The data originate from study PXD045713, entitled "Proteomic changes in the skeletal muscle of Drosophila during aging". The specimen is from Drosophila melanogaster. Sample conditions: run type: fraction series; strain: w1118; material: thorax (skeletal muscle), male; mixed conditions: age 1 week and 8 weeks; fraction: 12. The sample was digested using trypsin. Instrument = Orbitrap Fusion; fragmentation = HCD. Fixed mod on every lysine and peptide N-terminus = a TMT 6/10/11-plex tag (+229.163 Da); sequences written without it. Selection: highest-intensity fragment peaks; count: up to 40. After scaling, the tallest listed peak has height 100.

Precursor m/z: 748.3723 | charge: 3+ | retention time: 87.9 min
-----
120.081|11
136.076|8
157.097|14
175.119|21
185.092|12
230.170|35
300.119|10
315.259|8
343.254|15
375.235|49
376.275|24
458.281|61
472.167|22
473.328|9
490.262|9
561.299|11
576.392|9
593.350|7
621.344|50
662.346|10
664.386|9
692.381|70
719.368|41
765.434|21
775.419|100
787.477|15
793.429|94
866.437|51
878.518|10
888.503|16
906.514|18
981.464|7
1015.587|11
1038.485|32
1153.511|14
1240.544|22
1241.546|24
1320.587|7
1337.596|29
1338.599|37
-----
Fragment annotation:
120.081 → imm(F)
136.076 → imm(Y)
157.097 → internal PS-28
175.119 → y1
185.092 → internal PS
230.170 → whole tag
300.119 → internal PSD
315.259 → a1
343.254 → b1
375.235 → y3
458.281 → b2
472.167 → internal PSDGD
490.262 → y4
561.299 → y5
593.350 → a3
621.344 → b3
662.346 → y6
664.386 → a4
692.381 → b4
719.368 → y7
765.434 → a5
775.419 → b5-18
793.429 → b5
866.437 → y8
878.518 → a6
888.503 → b6-18
906.514 → b6
981.464 → y9
1038.485 → y10
1153.511 → y11
1240.544 → y12
1241.546 → y12 13C
1337.596 → y13
1338.599 → y13 13C
Peptide candidates: {"LDYATIPSDGDFGTADSLR": 0.99}
Chemical formula: C95[13C]4H152N23[15N]O35
Theoretical neutral mass: 2242.0956 Da
Bonds covered: 17 of 18
Neutral mass: 2242.095 Da
Residues the ladder does not order: S17-L18